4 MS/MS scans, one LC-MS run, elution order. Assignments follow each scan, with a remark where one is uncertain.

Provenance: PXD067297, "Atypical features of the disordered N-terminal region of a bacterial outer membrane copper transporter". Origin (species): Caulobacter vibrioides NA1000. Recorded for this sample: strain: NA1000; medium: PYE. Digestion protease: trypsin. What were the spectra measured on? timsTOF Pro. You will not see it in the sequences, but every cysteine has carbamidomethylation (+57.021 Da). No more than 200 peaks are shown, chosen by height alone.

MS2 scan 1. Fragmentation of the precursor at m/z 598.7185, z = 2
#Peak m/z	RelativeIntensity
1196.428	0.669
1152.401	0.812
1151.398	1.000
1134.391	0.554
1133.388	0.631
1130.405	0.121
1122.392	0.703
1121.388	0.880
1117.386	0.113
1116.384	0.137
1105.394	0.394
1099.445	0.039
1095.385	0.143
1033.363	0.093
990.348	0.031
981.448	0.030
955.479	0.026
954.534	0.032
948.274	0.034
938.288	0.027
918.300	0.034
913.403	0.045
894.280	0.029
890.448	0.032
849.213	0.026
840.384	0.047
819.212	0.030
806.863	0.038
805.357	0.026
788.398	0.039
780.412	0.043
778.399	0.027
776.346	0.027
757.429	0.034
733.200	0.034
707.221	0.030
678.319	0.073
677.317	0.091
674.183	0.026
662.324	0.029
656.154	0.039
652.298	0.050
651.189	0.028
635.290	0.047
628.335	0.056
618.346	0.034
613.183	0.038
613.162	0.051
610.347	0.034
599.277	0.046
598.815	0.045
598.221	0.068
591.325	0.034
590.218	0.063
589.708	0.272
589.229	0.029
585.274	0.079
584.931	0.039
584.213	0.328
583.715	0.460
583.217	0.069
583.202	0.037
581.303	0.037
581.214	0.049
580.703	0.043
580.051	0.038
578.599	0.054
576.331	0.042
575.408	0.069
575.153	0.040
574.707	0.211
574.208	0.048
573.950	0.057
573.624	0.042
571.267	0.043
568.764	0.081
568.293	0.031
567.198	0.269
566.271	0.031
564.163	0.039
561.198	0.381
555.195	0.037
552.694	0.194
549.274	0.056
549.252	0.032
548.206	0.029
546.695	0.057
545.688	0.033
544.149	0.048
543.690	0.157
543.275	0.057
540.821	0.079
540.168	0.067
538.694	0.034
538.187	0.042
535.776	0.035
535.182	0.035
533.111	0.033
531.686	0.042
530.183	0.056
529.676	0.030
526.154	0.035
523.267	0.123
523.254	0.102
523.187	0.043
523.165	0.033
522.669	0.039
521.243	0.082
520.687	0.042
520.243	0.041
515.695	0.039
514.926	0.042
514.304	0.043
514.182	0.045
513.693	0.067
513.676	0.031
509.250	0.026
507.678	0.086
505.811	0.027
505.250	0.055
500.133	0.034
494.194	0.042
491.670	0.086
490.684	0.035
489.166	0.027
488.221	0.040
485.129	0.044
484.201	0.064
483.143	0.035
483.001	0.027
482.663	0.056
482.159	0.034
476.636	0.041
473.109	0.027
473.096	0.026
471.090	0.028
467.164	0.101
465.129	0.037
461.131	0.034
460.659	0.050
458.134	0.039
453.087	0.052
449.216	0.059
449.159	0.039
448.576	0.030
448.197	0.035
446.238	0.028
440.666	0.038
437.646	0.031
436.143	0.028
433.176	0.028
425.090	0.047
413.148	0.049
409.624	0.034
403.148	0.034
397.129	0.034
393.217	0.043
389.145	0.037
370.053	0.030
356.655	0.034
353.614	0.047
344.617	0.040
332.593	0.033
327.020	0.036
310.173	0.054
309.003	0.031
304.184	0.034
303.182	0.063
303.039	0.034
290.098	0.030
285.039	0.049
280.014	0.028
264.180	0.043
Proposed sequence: no confident match

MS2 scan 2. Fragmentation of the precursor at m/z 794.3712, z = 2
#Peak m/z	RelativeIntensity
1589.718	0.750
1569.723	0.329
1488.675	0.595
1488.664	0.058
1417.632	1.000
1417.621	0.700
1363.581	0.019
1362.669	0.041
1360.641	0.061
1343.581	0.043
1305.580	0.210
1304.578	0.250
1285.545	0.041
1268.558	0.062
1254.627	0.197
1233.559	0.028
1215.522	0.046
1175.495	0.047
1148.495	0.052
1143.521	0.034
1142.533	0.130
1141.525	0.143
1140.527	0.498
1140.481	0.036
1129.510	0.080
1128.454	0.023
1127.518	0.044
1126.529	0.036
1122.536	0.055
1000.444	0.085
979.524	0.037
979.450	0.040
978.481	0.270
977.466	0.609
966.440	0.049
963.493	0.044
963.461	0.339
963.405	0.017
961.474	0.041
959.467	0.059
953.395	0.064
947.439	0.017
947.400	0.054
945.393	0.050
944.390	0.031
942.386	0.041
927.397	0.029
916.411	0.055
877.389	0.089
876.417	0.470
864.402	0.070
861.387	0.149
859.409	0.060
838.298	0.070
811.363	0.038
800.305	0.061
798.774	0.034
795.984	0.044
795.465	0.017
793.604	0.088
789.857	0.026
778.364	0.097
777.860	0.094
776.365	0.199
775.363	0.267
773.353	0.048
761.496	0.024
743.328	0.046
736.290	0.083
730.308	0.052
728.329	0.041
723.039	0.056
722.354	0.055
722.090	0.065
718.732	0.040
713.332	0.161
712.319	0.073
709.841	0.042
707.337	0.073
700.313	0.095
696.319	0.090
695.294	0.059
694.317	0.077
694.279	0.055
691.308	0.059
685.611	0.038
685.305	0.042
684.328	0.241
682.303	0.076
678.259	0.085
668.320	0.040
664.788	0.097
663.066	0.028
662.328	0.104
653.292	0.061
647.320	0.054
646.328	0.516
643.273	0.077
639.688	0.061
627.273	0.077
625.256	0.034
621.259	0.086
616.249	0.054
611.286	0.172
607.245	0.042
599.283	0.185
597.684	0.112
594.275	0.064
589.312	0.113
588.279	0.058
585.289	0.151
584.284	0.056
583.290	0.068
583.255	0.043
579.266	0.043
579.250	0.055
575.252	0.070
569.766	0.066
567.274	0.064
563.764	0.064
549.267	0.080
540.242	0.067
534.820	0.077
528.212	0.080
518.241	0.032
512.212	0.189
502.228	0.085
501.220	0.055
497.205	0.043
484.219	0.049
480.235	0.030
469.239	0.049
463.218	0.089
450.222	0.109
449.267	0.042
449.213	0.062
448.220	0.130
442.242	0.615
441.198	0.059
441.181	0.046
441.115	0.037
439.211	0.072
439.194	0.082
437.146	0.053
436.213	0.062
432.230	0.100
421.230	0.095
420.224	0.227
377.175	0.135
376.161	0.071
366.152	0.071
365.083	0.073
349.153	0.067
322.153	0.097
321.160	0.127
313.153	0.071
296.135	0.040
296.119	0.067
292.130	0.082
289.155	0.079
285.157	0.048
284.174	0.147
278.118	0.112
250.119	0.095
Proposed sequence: none found

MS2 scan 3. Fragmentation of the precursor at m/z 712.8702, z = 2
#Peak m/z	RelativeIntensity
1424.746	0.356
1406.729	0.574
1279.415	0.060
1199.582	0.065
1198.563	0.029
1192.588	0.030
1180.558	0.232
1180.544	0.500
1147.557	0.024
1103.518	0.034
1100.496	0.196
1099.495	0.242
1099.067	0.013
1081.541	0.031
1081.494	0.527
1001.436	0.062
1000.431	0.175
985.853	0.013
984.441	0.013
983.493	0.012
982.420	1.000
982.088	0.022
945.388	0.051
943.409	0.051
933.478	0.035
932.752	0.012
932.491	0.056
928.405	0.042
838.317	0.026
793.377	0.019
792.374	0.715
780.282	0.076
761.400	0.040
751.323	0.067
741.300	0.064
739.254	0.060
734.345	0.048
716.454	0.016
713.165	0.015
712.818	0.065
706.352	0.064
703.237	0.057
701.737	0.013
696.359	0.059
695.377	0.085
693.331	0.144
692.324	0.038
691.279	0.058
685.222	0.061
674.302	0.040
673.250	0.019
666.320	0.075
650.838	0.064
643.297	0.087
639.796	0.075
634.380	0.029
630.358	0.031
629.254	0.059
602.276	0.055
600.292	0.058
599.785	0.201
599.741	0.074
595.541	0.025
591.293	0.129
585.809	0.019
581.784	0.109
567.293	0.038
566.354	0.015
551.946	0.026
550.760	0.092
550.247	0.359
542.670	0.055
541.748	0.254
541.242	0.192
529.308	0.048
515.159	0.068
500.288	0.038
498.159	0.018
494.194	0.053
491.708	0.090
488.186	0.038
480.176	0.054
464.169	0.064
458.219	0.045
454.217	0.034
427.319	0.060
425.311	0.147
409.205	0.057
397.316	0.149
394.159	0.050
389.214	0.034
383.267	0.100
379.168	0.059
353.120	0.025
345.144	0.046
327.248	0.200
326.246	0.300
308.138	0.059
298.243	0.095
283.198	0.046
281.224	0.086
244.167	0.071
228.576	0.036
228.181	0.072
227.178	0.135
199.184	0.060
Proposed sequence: unknown

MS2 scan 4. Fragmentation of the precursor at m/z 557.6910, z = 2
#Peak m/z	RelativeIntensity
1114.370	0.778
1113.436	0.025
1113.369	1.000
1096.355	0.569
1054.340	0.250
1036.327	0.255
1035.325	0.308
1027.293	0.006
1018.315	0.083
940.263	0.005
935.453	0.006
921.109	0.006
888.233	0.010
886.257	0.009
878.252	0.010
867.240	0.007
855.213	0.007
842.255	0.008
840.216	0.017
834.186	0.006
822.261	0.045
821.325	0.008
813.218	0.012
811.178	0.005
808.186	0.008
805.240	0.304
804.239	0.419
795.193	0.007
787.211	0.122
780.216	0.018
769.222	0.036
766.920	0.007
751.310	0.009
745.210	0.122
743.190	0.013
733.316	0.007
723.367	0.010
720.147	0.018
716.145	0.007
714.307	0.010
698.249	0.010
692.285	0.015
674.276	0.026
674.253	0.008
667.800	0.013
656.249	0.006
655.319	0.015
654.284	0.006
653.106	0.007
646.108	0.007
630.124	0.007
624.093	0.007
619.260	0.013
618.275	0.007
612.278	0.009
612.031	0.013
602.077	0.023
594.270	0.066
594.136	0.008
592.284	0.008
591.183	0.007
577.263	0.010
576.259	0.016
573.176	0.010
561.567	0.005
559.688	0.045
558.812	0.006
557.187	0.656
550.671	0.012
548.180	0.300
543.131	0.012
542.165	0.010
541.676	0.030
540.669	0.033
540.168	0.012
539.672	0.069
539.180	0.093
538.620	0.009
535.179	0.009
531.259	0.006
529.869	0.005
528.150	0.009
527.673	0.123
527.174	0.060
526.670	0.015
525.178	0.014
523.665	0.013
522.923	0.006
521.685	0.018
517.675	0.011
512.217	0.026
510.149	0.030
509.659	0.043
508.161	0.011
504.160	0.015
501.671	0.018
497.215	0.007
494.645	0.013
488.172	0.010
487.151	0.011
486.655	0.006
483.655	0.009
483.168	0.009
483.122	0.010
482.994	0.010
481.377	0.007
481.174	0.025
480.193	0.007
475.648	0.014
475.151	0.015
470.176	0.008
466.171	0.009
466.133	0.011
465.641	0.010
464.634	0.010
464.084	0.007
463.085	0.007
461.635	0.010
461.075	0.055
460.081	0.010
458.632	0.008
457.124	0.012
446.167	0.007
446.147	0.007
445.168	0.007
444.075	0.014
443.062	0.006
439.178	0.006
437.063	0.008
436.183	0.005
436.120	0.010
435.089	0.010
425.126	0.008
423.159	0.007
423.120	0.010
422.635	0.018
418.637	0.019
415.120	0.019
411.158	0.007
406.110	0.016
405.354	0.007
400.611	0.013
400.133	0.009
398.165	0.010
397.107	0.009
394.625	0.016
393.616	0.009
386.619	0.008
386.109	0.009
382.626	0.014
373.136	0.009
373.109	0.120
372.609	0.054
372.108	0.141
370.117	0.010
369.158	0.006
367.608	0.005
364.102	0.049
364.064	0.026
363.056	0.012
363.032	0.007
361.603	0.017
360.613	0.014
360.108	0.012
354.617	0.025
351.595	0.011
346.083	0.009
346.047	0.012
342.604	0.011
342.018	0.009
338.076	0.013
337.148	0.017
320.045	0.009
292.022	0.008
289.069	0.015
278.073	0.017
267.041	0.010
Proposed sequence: no confident match